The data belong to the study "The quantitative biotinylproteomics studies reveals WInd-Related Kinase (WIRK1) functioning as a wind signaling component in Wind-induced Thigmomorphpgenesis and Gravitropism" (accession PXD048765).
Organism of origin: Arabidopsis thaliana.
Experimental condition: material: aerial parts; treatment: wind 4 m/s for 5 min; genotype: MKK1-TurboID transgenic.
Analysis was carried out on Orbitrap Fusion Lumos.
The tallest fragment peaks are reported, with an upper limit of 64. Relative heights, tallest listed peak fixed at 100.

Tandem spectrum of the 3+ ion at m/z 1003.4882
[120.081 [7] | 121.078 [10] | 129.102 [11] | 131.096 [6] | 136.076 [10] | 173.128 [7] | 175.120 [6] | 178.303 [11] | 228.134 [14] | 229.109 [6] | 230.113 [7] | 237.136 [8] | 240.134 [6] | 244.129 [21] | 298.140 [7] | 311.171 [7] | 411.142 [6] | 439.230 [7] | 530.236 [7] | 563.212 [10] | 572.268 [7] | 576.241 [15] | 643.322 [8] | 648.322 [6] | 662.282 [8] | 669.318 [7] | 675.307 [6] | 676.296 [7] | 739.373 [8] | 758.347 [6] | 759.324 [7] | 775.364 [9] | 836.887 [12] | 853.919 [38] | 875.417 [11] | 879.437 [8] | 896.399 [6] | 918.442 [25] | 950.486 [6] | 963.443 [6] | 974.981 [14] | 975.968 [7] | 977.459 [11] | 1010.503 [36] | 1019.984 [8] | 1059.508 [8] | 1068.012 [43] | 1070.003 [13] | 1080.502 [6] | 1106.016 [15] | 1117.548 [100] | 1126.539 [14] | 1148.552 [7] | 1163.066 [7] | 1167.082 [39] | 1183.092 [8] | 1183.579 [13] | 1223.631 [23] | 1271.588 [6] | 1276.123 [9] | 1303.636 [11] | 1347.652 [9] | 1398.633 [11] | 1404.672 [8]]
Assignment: not identified
Precursor neutral mass: 3007.443 Da